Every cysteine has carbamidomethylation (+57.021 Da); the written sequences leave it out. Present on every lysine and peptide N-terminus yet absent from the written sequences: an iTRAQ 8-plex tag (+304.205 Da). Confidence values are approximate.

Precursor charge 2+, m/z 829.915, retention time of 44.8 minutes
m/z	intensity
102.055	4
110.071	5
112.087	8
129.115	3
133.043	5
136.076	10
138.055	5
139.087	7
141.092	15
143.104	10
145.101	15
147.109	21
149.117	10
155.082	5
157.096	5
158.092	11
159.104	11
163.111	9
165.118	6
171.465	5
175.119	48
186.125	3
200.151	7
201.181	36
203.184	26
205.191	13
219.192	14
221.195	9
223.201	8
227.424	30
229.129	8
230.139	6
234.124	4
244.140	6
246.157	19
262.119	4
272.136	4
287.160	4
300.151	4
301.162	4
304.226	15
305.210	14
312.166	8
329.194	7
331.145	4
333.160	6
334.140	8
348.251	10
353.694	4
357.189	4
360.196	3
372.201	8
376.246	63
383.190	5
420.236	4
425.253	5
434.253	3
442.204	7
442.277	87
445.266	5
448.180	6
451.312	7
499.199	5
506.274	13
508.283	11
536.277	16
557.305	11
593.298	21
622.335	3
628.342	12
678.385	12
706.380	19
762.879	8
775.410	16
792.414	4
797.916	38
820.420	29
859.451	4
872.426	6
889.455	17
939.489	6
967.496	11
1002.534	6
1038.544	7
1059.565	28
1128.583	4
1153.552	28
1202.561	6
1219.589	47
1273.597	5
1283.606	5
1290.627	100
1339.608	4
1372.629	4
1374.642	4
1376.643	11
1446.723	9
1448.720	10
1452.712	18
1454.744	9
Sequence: ACGLNFADLM[Oxidation]AR (very high, 99%)
Modified residues: oxidation on M10; Calculated monoisotopic mass: 1657.8223 Da; Matched intensity: 48%; Bonds covered: 10 of 11; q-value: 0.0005; Source protein: Synaptic vesicle membrane protein VAT-1 homolog (VAT1, A0A452EGM8); Measured neutral mass: 1657.815 Da
Fragment ions:
442.277: y4-CH4SO
376.246: b1
175.119: y1
1219.589: y11-CH4SO
797.916: parent-CH4SO^2+
820.420: b5
1153.552: b8
593.298: b3
246.157: y2
706.380: b4
889.455: y8-CH4SO
536.277: b2
775.410: y7-CH4SO
305.210: whole tag
506.274: y4
628.342: y6-CH4SO
678.385: a4
967.496: b6
158.092: y1-NH3
508.283: a2
557.305: y5-CH4SO
348.251: a1
334.140: int. FAD
112.087: R-NH3 immonium
229.129: y2-NH3
329.194: y3-CH4SO
1038.544: b7
1002.534: y9-CH4SO
448.180: int. NFAD
1283.606: y11
133.043: C(cam) immonium
331.145: int. CGL

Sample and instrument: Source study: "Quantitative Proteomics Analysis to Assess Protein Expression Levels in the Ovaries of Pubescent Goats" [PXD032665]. Sample from Capra hircus. Sample conditions: strain: Anhui white goat; material: ovary; itraq mix: prepubertal and pubertal ovaries. Enzyme used for proteolysis: trypsin. Recorded on Q Exactive HF.